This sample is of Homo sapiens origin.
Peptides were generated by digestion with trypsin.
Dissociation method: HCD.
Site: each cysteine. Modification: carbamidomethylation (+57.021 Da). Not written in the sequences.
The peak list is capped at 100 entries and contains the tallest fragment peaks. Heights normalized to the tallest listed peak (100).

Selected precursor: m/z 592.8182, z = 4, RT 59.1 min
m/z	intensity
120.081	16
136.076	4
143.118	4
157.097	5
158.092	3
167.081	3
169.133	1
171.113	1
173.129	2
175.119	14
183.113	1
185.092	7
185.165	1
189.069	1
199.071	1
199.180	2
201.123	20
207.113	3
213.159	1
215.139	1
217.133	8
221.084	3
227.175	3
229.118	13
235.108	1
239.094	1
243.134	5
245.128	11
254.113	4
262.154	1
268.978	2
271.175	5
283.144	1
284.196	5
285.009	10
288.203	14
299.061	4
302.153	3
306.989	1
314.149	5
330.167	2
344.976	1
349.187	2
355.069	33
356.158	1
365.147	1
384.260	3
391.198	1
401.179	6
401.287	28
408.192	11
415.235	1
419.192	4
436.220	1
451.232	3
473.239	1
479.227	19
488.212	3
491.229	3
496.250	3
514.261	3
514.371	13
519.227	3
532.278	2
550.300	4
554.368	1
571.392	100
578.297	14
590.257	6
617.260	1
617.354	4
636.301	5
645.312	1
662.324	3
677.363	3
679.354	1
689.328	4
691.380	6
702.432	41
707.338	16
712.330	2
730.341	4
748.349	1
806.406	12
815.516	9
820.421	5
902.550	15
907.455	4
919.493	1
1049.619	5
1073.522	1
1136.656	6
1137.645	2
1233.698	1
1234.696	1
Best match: VEPFYAVLESPSFSLMGILLR (prob. 0.99)
Elemental formula: C112H174N24O30S
Mass error: -4.7 ppm
Explained intensity: 77%
Backbone bonds with an ion: 17 of 20
Measured neutral mass: 2367.244 Da
What each peak is: y5 at 571.39 | y6 at 702.43 | y3 at 401.29 | a2 at 201.12 | internal-PFYA at 479.23 | b6 at 707.34 | immonium F at 120.08 | y8 at 902.55 | internal-PFYAV at 578.30 | y1 at 175.12 | y2 at 288.20 | y4 at 514.37 | b2 at 229.12 | b7 at 806.41 | internal-PFY at 408.19 | internal-PF at 245.13 | y7 at 815.52 | internal-PF-CO at 217.13 | internal-SP at 185.09 | internal-PFYAVL at 691.38 | y10 at 1136.66 | internal-LE at 243.13 | y9 at 1049.62 | internal-AVL at 284.20 | b5 at 636.30 | internal-SP-CO at 157.10 | y2-NH3 at 271.18 | y11^2+ at 617.35 | internal-AV-CO at 143.12 | internal-SPSF at 419.19 | b6-H2O at 689.33 | immonium Y at 136.08 | internal-SP-H2O at 167.08 | y3-NH3 at 384.26 | y1-NH3 at 158.09 | internal-IL at 227.18 | internal-YA-CO at 207.11 | internal-LMG at 302.15 | internal-IL-CO at 199.18 | internal-PSFSL at 532.28 | internal-LES at 330.17 | b4 at 473.24 | y11 M+1 at 1234.70 | y5-NH3 at 554.37 | y11 at 1233.70 | b8 at 919.49 | internal-AV at 171.11 | internal-LE-CO at 215.14 | internal-VL-CO at 185.17 | internal-LMGI at 415.24 | internal-YA at 235.11 | internal-VL at 213.16 | internal-MG at 189.07